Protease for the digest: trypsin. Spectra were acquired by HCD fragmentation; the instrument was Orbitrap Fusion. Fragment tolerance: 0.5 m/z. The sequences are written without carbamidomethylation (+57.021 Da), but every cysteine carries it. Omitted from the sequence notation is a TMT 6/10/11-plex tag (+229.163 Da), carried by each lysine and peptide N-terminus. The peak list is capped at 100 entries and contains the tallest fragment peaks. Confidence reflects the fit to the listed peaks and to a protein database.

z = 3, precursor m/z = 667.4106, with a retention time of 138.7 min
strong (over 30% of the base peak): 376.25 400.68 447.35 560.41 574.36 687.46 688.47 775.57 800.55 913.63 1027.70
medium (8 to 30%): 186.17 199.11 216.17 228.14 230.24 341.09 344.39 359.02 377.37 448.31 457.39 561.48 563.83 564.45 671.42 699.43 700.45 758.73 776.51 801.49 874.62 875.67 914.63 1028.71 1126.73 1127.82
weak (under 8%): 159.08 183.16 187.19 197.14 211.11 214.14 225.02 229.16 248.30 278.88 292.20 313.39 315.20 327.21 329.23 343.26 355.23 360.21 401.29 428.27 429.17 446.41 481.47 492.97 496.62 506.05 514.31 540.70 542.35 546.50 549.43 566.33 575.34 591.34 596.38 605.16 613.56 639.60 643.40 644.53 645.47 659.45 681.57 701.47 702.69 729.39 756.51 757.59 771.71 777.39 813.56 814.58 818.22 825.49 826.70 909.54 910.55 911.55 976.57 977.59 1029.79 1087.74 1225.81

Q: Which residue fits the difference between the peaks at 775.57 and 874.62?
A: The separation is 99.05, consistent with valine (V) at residue mass 99.07.

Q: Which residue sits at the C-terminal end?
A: Lysine, symbol K.

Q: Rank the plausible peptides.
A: ESQLLLNVVSQLAK
Reliability: 0.99

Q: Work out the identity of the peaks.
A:
344.39 → b4++
376.25 → y1
377.37 → y1 13C
428.27 → b2-H2O
446.41 → b2
447.35 → y2
448.31 → y2 13C
457.39 → b6++
514.31 → b7++
560.41 → y3
561.48 → y3 13C
563.83 → b8++
574.36 → b3
575.34 → b3 13C
671.42 → y4-NH3
687.46 → b4
688.47 → y4
775.57 → y5
776.51 → y5 13C
800.55 → b5
801.49 → b5 13C
874.62 → y6
875.67 → y6 13C
913.63 → b6
914.63 → b6 13C
1027.70 → b7
1028.71 → b7 13C
1087.74 → y8
1126.73 → b8
1127.82 → b8 13C
1225.81 → b9

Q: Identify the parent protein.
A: Mitochondrial ribonuclease P catalytic subunit (PRORP, O15091), residues 422 to 435.

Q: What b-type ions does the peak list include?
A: b2, b3, b4, b5, b6, b7, b8 and b9.

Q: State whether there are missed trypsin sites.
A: It has none.